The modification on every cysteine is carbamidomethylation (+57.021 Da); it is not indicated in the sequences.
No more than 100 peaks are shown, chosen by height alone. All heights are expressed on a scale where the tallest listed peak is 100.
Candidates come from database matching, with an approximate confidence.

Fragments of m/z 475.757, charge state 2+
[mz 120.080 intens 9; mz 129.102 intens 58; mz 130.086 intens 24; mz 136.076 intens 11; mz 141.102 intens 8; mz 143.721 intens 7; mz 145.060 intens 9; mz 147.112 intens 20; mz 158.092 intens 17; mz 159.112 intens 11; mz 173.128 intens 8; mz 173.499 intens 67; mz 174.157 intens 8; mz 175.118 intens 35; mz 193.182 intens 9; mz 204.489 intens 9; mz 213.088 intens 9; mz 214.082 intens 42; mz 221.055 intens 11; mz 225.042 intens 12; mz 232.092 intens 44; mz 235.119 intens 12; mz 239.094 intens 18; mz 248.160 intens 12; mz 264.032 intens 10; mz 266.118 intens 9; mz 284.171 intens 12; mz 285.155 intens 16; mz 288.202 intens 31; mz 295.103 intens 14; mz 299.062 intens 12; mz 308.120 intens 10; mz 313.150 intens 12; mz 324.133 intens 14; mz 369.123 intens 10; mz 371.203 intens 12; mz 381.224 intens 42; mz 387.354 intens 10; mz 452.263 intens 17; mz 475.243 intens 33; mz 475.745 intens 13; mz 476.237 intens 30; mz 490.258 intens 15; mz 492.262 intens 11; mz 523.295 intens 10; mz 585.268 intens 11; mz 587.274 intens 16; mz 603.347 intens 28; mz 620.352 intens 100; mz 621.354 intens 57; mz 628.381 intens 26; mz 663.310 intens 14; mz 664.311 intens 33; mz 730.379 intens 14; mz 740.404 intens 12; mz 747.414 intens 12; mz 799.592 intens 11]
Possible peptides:
  SGSVPAAPHK | confident
Modified residues: none
Chemical formula: C41H67N13O13
Calculated monoisotopic mass: 949.4981 Da
Bonds covered: 8 of 9
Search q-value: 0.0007
Organism: Mus musculus
Precursor neutral mass: 949.499 Da
Residues whose order the peaks leave open: S1-G2
Marked peaks:
129.10: y1-H2O+
130.09: y1-NH3+
145.06: b2+
147.11: y1+
214.08: b3-H2O+
232.09: b3+
284.17: y2+
313.15: b4-H2O+
381.22: y3+
452.26: y4+
523.30: y5+
620.35: y6+
621.35: y6+ 13C

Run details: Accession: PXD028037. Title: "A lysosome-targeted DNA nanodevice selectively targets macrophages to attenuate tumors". The specimen is from Mus musculus. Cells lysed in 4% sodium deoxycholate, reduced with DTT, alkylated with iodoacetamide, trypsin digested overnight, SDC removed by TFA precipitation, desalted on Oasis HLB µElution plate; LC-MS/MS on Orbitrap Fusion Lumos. Proteins were subjected to digestion with trypsin. The instrument was Orbitrap Fusion Lumos, and the fragmentation method was HCD.